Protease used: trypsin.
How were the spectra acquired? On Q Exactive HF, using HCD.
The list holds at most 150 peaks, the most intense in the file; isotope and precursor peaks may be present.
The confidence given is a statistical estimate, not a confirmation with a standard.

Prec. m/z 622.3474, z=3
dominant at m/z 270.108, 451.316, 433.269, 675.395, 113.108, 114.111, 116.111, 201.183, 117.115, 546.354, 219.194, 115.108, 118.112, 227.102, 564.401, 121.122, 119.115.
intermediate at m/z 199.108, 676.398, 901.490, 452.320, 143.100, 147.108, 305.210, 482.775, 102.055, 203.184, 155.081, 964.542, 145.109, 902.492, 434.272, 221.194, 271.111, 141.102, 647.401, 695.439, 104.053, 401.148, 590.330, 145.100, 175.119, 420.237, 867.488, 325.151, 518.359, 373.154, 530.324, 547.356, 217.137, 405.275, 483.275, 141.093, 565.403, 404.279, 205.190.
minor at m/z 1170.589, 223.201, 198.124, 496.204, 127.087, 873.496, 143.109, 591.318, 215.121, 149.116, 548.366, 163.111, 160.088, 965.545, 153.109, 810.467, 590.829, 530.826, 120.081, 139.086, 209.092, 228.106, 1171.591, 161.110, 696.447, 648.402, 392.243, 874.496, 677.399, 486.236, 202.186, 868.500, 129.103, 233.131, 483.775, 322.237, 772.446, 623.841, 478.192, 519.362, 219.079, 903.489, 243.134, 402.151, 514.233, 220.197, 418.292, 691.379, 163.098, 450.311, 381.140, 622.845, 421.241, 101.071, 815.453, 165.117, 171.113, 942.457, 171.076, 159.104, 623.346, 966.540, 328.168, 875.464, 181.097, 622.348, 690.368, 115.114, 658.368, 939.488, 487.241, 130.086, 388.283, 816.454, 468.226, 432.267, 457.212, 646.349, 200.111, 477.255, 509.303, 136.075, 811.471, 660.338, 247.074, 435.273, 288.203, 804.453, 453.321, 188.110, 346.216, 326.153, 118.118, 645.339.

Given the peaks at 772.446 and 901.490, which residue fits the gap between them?
Gap: 129.044 | Match: glutamate (E) | Residue mass: 129.043

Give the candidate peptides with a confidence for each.
[+304.2054]-QLEPEPGDMLK[+304.2054] (99%)

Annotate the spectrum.
101.071 immonium Q, 102.055 immonium E, 104.053 immonium M, 113.108 reporter ion, 114.111 reporter ion, 115.108 reporter ion, 115.114 reporter ion, 116.111 reporter ion, 117.115 reporter ion, 118.112 reporter ion, 118.118 reporter ion, 119.115 reporter ion, 121.122 reporter ion, 127.087 int PG-CO, 155.081 int PG, 199.108 int EP-CO, 200.111 int EP-CO isotope, 209.092 int EP-H2O, 219.079 int DM-CO, 227.102 int EP, 228.106 int EP isotope, 243.134 int LE, 247.074 int DM, 270.108 int PGD, 271.111 int PGD isotope, 305.210 cleaved tag, 401.148 int PGDM, 402.151 int PGDM isotope, 405.275 a1, 433.269 b1, 434.272 b1 isotope, 435.273 b1 2nd isotope, 451.316 y1, 452.320 y1 isotope, 453.321 y1 2nd isotope, 482.775 y6 2+, 483.275 y6 2+ isotope, 483.775 y6 2+ 2nd isotope, 496.204 int PEPGD, 514.233 int PGDML, 518.359 a2, 519.362 a2 isotope, 546.354 b2, 547.356 b2 isotope, 564.401 y2, 565.403 y2 isotope, 622.348 parent 3+, 647.401 a3, 648.402 a3 isotope, 658.368 b3-NH3, 660.338 y9 2+, 675.395 b3, 676.398 b3 isotope, 677.399 b3 2nd isotope, 695.439 y3, 696.447 y3 isotope, 772.446 b4, 810.467 y4, 811.471 y4 isotope, 867.488 y5, 873.496 a5, 874.496 a5 isotope, 901.490 b5, 902.492 b5 isotope, 903.489 b5 2nd isotope, 964.542 y6, 965.545 y6 isotope, 966.540 y6 2nd isotope, 1170.589 b8, 1171.591 b8 isotope

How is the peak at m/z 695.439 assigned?
That's y3 at m/z 695.439, in other words the last 3 residues (MLK), charge 1+.

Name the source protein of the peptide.
30S ribosomal protein S1 (rps1, B0JTB0), residues 266 to 276.